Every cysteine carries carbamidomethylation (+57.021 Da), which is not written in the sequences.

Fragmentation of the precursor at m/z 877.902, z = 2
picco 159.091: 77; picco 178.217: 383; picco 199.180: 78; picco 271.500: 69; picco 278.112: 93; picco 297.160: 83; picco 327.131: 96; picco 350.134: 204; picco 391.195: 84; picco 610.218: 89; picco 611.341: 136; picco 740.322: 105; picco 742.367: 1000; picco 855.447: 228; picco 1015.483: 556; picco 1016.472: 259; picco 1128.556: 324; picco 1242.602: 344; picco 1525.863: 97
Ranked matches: {"DAYYNLCLPQRPNM": "fairly high"}
Chemical formula: C76H115N21O23S2 | Theoretical neutral mass: 1753.7916 Da | Intensity explained: 73% | Backbone bonds with an ion: 6 of 13 | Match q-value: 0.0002 | From protein: Ufm1-specific protease 2 (UFSP2, Q9NUQ7) | Protein positions: 455-468 | Specificity: one end was not made by the enzyme | Residues whose order the peaks leave open: D1-Y3, P9-M14
Annotated peaks: 278.112 internal YN, 327.131 internal YY, 350.134 b3, 391.195 internal YNL, 610.218 b5-NH3, 740.322 b6, 742.367 y6, 855.447 y7, 1015.483 y8, 1128.556 y9, 1242.602 y10

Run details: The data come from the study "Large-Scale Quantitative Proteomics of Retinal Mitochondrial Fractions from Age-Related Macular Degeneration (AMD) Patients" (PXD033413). The sample was prepared from Homo sapiens. Experimental condition: material: retinal pigment epithelium, organelle-enriched fraction; clinical group: early AMD (Minnesota Grading System stage 2). Enzyme used for proteolysis: trypsin. The mass spectrometer used for acquisition was Orbitrap Fusion Lumos.